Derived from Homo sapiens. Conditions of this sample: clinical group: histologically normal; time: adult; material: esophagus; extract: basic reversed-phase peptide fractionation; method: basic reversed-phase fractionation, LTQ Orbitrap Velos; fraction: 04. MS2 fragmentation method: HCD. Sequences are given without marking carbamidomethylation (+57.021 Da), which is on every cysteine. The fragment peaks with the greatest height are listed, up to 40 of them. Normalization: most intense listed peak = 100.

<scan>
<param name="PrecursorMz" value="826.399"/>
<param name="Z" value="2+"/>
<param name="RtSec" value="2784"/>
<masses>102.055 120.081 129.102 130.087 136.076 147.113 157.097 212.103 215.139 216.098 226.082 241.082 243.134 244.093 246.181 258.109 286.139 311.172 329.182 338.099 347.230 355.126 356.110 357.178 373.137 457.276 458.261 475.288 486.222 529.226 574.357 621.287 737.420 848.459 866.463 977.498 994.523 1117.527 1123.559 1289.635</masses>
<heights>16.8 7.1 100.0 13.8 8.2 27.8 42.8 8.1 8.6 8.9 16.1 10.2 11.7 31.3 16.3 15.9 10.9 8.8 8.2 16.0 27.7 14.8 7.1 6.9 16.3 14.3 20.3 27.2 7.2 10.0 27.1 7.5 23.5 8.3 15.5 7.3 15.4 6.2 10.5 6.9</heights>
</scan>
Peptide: (carb)-IENEEQEYVQTVK
Chance of being right: 0.99
Also possible: none found
Modified residues: carbamylation on the N-terminus
Calculated monoisotopic mass: 1650.7737 Da
Intensity explained: 84%
Backbone bonds with an ion: 11 of 12
From protein: Annexin A1 (ANXA1, P04083)
Location: 14-26
Organism: Homo sapiens
Observed mass: 1650.783 Da
Peak labels: 102.055: imm. E; 129.102: a(1); 130.087: y(1)-NH3; 136.076: imm. Y; 147.113: y(1); 157.097: b(1); 216.098: internal-EN-CO; 226.082: internal-EN-H2O; 244.093: internal-EN; 246.181: y(2); 258.109: internal-EQ; 286.139: b(2); 311.172: internal-VQT-H2O; 329.182: internal-VQT; 347.230: y(3); 355.126: internal-ENE-H2O; 373.137: internal-ENE; 457.276: y(4)-H2O; 458.261: y(4)-NH3; 475.288: y(4); 529.226: b(4); 574.357: y(5); 737.420: y(6); 848.459: y(7)-H2O; 866.463: y(7); 977.498: y(8)-NH3; 994.523: y(8); 1123.559: y(9)